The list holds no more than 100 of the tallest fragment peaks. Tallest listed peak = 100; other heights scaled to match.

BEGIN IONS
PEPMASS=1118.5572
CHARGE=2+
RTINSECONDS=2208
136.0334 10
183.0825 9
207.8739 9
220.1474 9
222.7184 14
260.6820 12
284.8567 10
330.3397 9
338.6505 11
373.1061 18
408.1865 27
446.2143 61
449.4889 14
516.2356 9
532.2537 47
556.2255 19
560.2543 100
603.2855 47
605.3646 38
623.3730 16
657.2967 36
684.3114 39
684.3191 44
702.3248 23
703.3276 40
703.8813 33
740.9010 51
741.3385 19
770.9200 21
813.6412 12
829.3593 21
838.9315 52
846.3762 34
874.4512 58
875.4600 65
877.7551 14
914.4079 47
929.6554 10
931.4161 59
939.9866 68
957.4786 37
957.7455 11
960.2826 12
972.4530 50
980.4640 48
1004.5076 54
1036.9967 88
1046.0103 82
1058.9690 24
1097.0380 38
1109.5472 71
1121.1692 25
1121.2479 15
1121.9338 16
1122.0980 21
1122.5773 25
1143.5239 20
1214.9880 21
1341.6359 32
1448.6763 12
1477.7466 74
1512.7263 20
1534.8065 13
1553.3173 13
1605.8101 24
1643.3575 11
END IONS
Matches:
  TQAGMAAAGSHTGSLASNYTVLK - 90%
Modifications: none | Molecular formula: C94H154N28O33S | Precursor mass error: +2.0 ppm | Bond coverage: 9 of 22 | Organism: Candidatus Lokiarchaeum
Peak assignments: 623.3730 = y5; 1477.7466 = y14; 1534.8065 = y15; 1605.8101 = y16; 838.9315 = y17(2+); 874.4512 = y18(2+); 939.9866 = y19(2+); 560.2543 = b6; 702.3248 = b8; 846.3762 = b10; 1341.6359 = b15; 605.3646 = y5-18; 684.3114 = b8-18; 741.3385 = b9-18; 829.3593 = b10-17; 980.4640 = b21-17(2+); 1036.9967 = b22-17(2+); 532.2537 = a6; 1109.5472 = precursor-18(2+)

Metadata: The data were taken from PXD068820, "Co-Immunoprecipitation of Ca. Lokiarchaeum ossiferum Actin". Taxon: Candidatus Lokiarchaeum ossiferum. Conditions of this sample: material: formaldehyde-crosslinked cell lysate; treatment: IgG beads (control); extract: immunoprecipitation, on-bead digest. The proteins were cleaved with trypsin. Data were collected on timsTOF HT.